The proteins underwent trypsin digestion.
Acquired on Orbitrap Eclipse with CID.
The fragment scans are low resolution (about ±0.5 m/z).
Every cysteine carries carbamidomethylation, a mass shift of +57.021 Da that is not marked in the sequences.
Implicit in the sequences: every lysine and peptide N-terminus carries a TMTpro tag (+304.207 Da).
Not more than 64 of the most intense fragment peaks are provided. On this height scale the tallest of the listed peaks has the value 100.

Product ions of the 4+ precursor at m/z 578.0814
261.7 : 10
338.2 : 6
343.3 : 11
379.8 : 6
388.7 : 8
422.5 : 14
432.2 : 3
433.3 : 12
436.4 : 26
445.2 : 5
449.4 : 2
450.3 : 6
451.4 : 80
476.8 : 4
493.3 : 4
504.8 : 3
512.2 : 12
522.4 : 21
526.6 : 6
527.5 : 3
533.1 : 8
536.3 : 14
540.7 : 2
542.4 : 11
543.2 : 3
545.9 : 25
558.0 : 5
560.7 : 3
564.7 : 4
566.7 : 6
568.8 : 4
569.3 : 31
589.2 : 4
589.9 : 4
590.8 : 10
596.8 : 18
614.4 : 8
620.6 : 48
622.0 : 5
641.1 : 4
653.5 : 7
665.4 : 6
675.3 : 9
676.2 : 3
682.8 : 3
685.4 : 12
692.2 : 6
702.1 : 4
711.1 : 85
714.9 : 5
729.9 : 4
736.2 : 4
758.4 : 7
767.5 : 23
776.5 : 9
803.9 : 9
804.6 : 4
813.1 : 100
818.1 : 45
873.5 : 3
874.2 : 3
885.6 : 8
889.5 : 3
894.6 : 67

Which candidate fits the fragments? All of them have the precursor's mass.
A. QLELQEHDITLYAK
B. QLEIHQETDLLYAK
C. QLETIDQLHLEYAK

Option C.

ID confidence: 99%
Labelled peaks: y2++ = 261.7 | y3++ = 343.3 | b1+ or y1-H2O+ = 433.3 | y1+ = 451.4 | y10+++ = 512.2 | y2+ = 522.4 | y11+++ = 545.9 | y8++ = 653.5 | b3+ = 675.3 | b3+ iso1 = 676.2 | y3+ = 685.4 | y9++ = 711.1 | y10++ = 767.5 | b4+ = 776.5 | b11-H2O++ = 803.9 | b11++ = 813.1 | y11++ = 818.1 | b5+ = 889.5 | b12++ = 894.6